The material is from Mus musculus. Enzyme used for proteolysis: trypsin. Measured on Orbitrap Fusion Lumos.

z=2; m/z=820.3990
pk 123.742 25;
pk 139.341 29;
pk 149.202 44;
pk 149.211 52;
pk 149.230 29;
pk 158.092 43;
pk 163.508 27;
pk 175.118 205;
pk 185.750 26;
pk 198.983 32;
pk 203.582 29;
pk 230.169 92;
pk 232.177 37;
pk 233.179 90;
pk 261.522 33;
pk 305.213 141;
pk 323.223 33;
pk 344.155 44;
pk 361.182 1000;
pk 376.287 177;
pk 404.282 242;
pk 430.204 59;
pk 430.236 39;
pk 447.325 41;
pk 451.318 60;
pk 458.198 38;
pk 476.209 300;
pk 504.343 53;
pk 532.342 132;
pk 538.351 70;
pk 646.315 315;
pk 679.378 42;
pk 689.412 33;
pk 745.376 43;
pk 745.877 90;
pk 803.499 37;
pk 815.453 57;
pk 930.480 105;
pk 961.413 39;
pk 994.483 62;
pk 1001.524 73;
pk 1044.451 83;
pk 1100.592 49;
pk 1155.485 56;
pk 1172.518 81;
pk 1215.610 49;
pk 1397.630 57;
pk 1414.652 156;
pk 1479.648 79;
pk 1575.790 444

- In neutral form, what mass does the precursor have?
  That works out to 1638.783 Da: (m/z − 1.00728) × 2.

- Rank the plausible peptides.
  (+304.21)-VQM(+15.99)AEDAVDGER, near certain

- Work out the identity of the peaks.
  158.092: y1-NH3; 175.118: y1; 305.213: cleaved tag; 344.155: y3-NH3; 361.182: y3; 376.287: a1; 404.282: b1; 458.198: y4-H2O; 476.209: y4; 504.343: a2; 532.342: b2; 646.315: y6; 679.378: b3; 815.453: b5-CH4SO; 930.480: b6-CH4SO; 961.413: y9; 994.483: b6; 1001.524: b7-CH4SO; 1044.451: y10-CH4SO; 1100.592: b8-CH4SO; 1172.518: y11-CH4SO; 1215.610: b9-CH4SO

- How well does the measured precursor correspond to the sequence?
  The error is -0.6 ppm relative to the theoretical m/z of 820.3995.

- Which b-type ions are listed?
  b1, b2, b3 and b6.

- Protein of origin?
  Complement C3 (C3, P01027), residues 988 to 999.

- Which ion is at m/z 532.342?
  For m/z 532.342, the assignment is b2: the first 2 residues (VQ), charge 1+.